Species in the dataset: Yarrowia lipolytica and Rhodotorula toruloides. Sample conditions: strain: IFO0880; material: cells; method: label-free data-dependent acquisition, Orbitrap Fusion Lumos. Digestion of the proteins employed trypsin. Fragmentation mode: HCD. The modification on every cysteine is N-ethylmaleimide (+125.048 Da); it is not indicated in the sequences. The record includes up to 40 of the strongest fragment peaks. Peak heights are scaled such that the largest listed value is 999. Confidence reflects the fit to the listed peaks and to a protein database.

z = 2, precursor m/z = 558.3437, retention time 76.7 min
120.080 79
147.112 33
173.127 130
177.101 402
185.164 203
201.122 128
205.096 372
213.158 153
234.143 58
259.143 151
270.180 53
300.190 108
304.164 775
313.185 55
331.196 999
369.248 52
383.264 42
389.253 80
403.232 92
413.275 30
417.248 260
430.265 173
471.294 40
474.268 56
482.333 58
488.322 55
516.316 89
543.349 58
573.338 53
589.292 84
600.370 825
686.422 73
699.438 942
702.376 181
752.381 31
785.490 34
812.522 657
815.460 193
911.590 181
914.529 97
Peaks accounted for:
331.20	y3
699.44	y7
600.37	y6
304.16	b3
812.52	y8
177.10	a2
205.10	b2
417.25	b4
185.16	int(VI-CO)
911.59	y9
430.27	y4
213.16	int(VI)
516.32	b5
389.25	a4
120.08	imm(F)
686.42	b7
543.35	y5
234.14	y2
313.19	y3-H2O
488.32	a5
573.34	b6
270.18	int(IVG)
369.25	int(VIVG)
383.26	int(IVGL)
785.49	b8
147.11	y1
Ranked matches:
  GFVIVGLVPSK - confident, 99%
PTMs: none
Molecular formula: C54H90N12O13
Calculated mass: 1114.6750 Da
Mass error: -2.0 ppm
Cleavages seen: 9 of 10
Observed mass: 1114.673 Da
Order taken from the database: G1-F2
Probable second peptide in the scan: SLVLLDEIGR, 2+, precursor 557.83. Ions: b2 201.12, b3 300.19, b4 413.28, y4 474.27, y5 589.29, y6 702.38, y7 815.46, y8 914.53